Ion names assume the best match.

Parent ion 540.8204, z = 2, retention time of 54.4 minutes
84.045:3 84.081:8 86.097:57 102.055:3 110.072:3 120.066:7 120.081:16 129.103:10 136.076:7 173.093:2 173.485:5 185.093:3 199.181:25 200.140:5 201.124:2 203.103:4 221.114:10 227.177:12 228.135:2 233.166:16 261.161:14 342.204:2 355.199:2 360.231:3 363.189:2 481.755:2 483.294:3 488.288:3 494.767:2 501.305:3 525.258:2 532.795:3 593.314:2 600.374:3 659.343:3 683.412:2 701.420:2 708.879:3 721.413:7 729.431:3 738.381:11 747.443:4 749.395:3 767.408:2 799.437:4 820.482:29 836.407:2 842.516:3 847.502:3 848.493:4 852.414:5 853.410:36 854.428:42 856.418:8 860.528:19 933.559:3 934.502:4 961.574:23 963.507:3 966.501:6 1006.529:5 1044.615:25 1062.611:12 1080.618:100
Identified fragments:
84.081 imm. K-17
86.097 imm. L/I
102.055 y1-18
120.066 y1
120.081 imm. F
203.103 y2-18
221.114 y2
233.166 a2
261.161 b2
360.231 b3
593.314 y6
721.413 y7
729.431 b7-18
747.443 b7
820.482 y8
842.516 b8-18
860.528 b8
933.559 y9
961.574 b9
Putative peptide: FLVKTGTITT, probability 0.99
PTMs: none | Formula: C50H85N11O15 | Theoretical neutral mass: 1079.6227 Da | Error: +3.3 ppm | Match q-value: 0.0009 | Protein: Elongation factor 2 (EEF2, P13639) | Position in protein: 478-487 | Taxon: Homo sapiens | Stretches of unproven order: T5-T7

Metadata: Source organism: Homo sapiens. Experimental condition: run type: fraction series; strain: SK-N-MC expressing HLA-A*02:01; material: cells; health: Ewing sarcoma; treatment: untreated; extract: HLA class I peptides (bb7.2 immunoprecipitation); fraction: 8. Take into account that no protease digestion was applied to these peptides. Acquisition was done on Orbitrap Fusion.